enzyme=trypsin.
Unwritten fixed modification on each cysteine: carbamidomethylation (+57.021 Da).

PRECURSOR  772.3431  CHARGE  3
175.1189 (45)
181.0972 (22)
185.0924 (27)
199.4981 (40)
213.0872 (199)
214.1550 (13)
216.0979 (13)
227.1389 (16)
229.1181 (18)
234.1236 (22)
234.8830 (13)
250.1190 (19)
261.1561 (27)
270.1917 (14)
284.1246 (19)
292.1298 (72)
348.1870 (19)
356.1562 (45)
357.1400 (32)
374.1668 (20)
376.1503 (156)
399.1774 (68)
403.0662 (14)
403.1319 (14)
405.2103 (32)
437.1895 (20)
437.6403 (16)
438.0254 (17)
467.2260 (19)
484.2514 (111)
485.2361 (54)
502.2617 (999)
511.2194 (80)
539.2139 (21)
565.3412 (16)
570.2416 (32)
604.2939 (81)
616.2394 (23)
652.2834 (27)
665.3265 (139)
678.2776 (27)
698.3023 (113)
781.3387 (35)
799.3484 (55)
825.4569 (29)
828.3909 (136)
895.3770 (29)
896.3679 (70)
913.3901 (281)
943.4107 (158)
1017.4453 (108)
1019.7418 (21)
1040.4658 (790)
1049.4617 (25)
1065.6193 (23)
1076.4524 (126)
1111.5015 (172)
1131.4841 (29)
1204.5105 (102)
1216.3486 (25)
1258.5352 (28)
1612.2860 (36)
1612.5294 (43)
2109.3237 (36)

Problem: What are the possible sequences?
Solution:
1) NFHGNQTNYQAPDYYPGSNK (confidence 0.99)

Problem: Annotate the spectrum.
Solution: internal PD-CO (185.0924) | internal PD (213.0872) | internal TN (216.0979) | a2 (234.1236) | y2 (261.1561) | internal APD (284.1246) | internal YQ (292.1298) | y3 (348.1870) | internal PGSN (356.1562) | internal PDY (376.1503) | b3 (399.1774) | y4 (405.2103) | internal HGNQ (437.1895) | y5-H2O (484.2514) | y5-NH3 (485.2361) | y5 (502.2617) | internal PDYY (539.2139) | b5 (570.2416) | y6 (665.3265) | b6 (698.3023) | b7-H2O (781.3387) | b7 (799.3484) | y7 (828.3909) | b8-H2O (895.3770) | b8-NH3 (896.3679) | b8 (913.3901) | y8 (943.4107) | y9 (1040.4658) | b9 (1076.4524) | y10 (1111.5015) | b10 (1204.5105) | b11-NH3 (1258.5352)

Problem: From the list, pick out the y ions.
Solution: y2, y3, y4, y5, y6, y7, y8, y9 and y10.

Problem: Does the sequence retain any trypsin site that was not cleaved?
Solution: No site was missed.

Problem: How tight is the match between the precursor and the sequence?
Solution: Calculated m/z 772.3419 implies an error of +1.5 ppm.